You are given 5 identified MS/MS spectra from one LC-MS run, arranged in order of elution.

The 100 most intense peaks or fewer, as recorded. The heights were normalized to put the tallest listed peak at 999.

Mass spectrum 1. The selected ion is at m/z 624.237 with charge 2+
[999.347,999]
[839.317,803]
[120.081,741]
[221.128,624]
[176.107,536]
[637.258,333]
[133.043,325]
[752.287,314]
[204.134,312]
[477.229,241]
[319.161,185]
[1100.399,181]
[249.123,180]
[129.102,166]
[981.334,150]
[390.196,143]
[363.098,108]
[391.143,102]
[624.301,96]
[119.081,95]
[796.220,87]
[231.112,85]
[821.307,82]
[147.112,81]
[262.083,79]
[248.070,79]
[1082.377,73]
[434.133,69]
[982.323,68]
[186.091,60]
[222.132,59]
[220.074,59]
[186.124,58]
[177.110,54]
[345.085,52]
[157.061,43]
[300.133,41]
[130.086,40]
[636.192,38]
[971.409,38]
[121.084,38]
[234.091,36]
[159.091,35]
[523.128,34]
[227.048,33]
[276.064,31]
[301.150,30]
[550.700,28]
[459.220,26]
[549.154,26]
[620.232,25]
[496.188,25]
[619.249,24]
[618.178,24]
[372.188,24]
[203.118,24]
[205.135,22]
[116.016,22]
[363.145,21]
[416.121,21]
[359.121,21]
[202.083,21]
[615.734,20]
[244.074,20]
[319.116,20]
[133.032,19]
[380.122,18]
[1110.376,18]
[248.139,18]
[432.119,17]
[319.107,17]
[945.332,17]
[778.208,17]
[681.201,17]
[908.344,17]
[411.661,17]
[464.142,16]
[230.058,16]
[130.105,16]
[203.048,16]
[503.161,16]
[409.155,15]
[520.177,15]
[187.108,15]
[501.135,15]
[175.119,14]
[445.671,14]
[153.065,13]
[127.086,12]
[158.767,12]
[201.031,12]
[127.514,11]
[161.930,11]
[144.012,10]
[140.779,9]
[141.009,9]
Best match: FTC(+57.02)SDC(+57.02)SADGK
Confidence: very strong, 99%
Explained intensity: 81%
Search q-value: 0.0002
Matched peaks: 120.08 is imm(F), 121.08 is imm(F) isotope, 129.10 is y1-H2O, 130.09 is y1-NH3, 130.11 is y1-H2O isotope, 133.04 is imm(C(cam)), 147.11 is y1, 186.12 is y2-H2O, 187.11 is y2-NH3, 204.13 is y2, 205.14 is y2 isotope, 220.07 is int. C(+57.02)S-CO, 221.13 is a2, 222.13 is a2 isotope, 230.06 is int. C(+57.02)S-H2O, 231.11 is b2-H2O, 234.09 is int. TC(+57.02)-CO, 244.07 is int. TC(+57.02)-H2O, 248.07 is int. C(+57.02)S, 249.12 is b2, 262.08 is int. TC(+57.02), 276.06 is int. DC(+57.02), 301.15 is y3-H2O, 319.11 is int. C(+57.02)SA, 319.16 is y3, 345.09 is int. C(+57.02)SD-H2O, 363.10 is int. C(+57.02)SD, 372.19 is y4-H2O, 390.20 is y4, 391.14 is b3-H2O, 409.16 is b3, 434.13 is int. DC(+57.02)SA, 459.22 is y5-H2O, 464.14 is int. TC(+57.02)SD, 477.23 is y5, 496.19 is b4, 523.13 is int. C(+57.02)SDC(+57.02), 550.70 is y10^2, 619.25 is y6-H2O, 620.23 is y6-NH3, 637.26 is y6, 752.29 is y7, 821.31 is y8-H2O, 839.32 is y8, 981.33 is y9-H2O, 982.32 is y9-NH3, 999.35 is y9, 1082.38 is y10-H2O, 1100.40 is y10

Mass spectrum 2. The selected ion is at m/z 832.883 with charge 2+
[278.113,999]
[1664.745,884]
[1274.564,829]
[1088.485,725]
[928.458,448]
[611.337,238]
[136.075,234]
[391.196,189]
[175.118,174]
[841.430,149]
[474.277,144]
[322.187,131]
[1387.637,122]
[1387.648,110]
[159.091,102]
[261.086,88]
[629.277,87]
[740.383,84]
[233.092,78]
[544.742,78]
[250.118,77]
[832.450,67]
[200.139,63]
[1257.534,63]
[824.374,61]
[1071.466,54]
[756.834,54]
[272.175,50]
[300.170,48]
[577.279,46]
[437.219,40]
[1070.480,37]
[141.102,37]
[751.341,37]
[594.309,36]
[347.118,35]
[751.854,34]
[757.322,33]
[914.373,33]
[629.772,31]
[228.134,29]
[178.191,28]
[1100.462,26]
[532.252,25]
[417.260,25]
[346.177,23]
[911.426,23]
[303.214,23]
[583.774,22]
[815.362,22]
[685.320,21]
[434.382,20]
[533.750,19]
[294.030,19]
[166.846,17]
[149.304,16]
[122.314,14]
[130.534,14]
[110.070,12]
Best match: YNIWC(+57.02)STEHGNKR
Confidence: very strong, 99%
Explained intensity: 87%
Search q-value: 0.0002
Matched peaks: 110.07 is imm(H), 136.08 is imm(Y), 159.09 is imm(W), 175.12 is y1, 200.14 is int. NI-CO, 228.13 is int. NI, 250.12 is a2, 261.09 is b2-NH3, 272.18 is int. IW-CO, 278.11 is b2, 300.17 is int. IW, 303.21 is y2, 347.12 is int. WC(+57.02), 391.20 is b3, 417.26 is y3, 474.28 is y4, 544.74 is y9^2, 577.28 is b4, 594.31 is y5-NH3, 611.34 is y5, 629.28 is y10-NH3^2, 685.32 is y11-H2O^2, 740.38 is y6, 751.34 is y12^2, 824.37 is precursor-NH3^2, 841.43 is y7, 911.43 is y8-NH3, 928.46 is y8, 1070.48 is y9-H2O, 1071.47 is y9-NH3, 1088.49 is y9, 1257.53 is y10-NH3, 1274.56 is y10, 1387.65 is y11, 1664.75 is precursor

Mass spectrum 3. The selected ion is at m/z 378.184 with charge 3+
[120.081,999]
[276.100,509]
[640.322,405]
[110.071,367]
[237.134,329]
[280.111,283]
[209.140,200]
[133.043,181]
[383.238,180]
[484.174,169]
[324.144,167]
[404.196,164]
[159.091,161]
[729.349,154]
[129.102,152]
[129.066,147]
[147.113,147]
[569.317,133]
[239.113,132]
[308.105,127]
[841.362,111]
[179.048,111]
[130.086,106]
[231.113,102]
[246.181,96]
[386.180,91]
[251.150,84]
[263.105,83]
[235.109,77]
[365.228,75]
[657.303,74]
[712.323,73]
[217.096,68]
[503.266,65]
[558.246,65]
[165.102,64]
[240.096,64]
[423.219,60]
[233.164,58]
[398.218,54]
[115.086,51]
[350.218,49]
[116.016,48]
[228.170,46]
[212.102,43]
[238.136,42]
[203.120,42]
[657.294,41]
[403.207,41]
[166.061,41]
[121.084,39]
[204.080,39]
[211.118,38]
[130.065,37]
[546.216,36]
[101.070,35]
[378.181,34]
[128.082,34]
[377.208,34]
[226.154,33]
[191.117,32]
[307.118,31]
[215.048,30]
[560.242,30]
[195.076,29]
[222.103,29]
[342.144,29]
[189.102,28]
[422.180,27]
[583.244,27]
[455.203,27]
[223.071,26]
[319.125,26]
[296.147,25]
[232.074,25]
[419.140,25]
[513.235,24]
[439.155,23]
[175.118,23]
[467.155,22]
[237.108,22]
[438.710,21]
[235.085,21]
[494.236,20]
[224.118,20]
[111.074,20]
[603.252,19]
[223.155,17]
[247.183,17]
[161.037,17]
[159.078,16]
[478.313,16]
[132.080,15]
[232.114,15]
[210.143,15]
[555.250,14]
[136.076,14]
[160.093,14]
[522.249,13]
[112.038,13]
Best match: QQFC(+57.02)WHVK
Confidence: very strong, 99%
Explained intensity: 45%
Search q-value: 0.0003
Matched peaks: 101.07 is a1, 110.07 is imm(H), 111.07 is imm(H) isotope, 120.08 is imm(F), 121.08 is imm(F) isotope, 129.10 is y1-H2O, 130.09 is y1-NH3, 133.04 is imm(C(cam)), 147.11 is y1, 159.09 is imm(W), 160.09 is imm(W) isotope, 228.17 is y2-H2O, 239.11 is b2-H2O, 240.10 is b2-NH3, 246.18 is y2, 247.18 is y2 isotope, 365.23 is y3-H2O, 378.18 is precursor^3, 383.24 is y3, 386.18 is b3-H2O, 404.20 is b3, 438.71 is y6^2, 484.17 is int. C(+57.02)WH, 494.24 is y7-NH3^2, 546.22 is b4-H2O, 569.32 is y4, 583.24 is int. C(+57.02)WHV, 712.32 is y5-NH3, 729.35 is y5

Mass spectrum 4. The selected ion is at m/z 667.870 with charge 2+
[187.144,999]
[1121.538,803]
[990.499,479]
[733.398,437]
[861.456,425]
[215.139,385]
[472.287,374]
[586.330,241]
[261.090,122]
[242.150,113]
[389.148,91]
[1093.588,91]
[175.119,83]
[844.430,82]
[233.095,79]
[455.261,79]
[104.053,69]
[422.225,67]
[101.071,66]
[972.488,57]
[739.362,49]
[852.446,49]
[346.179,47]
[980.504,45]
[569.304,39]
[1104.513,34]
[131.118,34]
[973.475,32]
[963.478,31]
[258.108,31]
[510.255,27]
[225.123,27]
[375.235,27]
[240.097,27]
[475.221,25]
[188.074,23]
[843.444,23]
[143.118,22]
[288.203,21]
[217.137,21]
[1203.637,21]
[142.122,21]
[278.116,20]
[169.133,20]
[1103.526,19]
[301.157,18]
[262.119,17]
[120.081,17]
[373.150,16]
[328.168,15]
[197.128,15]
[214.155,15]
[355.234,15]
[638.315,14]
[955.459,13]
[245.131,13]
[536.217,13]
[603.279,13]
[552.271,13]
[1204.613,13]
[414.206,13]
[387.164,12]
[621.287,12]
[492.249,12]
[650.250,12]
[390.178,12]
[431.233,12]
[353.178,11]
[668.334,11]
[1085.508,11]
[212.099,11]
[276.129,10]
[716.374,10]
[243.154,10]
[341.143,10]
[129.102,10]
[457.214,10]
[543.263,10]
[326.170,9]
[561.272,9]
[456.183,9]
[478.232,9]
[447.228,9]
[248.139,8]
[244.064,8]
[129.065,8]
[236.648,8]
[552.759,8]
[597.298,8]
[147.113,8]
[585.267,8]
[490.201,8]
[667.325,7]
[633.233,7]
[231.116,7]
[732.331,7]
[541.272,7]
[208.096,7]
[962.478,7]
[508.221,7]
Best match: IQIQLTQSFEK
Confidence: strong, 90%
Explained intensity: 10%
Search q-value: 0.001
Matched peaks: 101.07 is imm(Q), 120.08 is imm(F), 129.10 is y1-H2O, 147.11 is y1, 214.16 is a2, 225.12 is b2-NH3, 242.15 is b2, 243.15 is b2 isotope, 355.23 is b3, 492.25 is y4-H2O, 510.26 is y4, 621.29 is y5-NH3, 638.32 is y5, 739.36 is y6, 852.45 is y7, 963.48 is y8-NH3, 980.50 is y8, 1093.59 is y9, 1203.64 is y10-H2O, 1204.61 is y10-NH3

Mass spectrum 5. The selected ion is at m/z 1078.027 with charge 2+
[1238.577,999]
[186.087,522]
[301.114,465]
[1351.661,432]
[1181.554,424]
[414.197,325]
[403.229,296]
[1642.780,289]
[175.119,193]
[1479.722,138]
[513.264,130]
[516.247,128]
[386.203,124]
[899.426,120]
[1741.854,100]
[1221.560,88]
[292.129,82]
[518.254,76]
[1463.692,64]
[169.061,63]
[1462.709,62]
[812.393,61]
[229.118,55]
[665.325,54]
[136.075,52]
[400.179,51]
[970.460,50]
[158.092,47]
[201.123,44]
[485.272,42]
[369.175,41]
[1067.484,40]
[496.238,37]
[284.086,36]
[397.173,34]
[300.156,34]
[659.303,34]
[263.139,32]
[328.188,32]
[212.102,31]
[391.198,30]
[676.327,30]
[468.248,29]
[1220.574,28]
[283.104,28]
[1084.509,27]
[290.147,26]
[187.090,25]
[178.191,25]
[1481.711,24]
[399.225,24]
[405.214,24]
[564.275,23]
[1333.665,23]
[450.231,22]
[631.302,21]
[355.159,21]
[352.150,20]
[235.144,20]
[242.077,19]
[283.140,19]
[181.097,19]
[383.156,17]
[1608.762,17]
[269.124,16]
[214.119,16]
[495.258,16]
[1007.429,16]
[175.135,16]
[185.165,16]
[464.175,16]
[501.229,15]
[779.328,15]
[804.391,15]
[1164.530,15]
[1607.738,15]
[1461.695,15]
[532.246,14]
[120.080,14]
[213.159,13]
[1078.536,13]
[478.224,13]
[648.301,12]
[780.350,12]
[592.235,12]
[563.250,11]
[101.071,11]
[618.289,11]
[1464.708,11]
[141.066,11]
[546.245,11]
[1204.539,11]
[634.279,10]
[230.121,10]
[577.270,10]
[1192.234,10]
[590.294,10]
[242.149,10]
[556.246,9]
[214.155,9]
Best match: NADIVYQLGPNASFFDLDR
Confidence: very strong, 99%
Explained intensity: 87%
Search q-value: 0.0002
Matched peaks: 101.07 is imm(Q), 120.08 is imm(F), 136.08 is imm(Y), 158.09 is a2, 169.06 is b2-NH3, 175.12 is y1, 185.17 is int. IV-CO, 186.09 is b2, 187.09 is b2 isotope, 201.12 is int. DI-CO, 212.10 is int. PN, 213.16 is int. IV, 214.16 is int. QL-CO, 229.12 is int. DI, 230.12 is int. DI isotope, 235.14 is int. VY-CO, 242.15 is int. QL, 263.14 is int. VY, 269.12 is int. GPN, 283.10 is b3-H2O, 283.14 is int. PNA, 284.09 is b3-NH3, 290.15 is y2, 292.13 is int. YQ, 300.16 is int. ADI, 301.11 is b3, 328.19 is int. DIV, 386.20 is y3-NH3, 391.20 is int. VYQ, 397.17 is b4-NH3, 399.23 is int. ADIV, 403.23 is y3, 405.21 is int. YQL, 414.20 is b4, 485.27 is a5, 495.26 is b5-H2O, 496.24 is b5-NH3, 501.23 is y4-NH3, 513.26 is b5, 518.25 is y4, 648.30 is y5-NH3, 659.30 is b6-NH3, 665.33 is y5, 676.33 is b6, 804.39 is b7, 812.39 is y6, 899.43 is y7, 970.46 is y8, 1067.48 is y9-NH3, 1084.51 is y9, 1164.53 is y10-NH3, 1181.55 is y10, 1220.57 is y11-H2O, 1221.56 is y11-NH3, 1238.58 is y11, 1351.66 is y12, 1479.72 is y13, 1642.78 is y14, 1741.85 is y15

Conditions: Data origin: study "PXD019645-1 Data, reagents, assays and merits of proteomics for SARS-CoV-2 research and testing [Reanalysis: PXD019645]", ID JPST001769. Protease for the digest: trypsin. The peptides were measured on Orbitrap Fusion Lumos.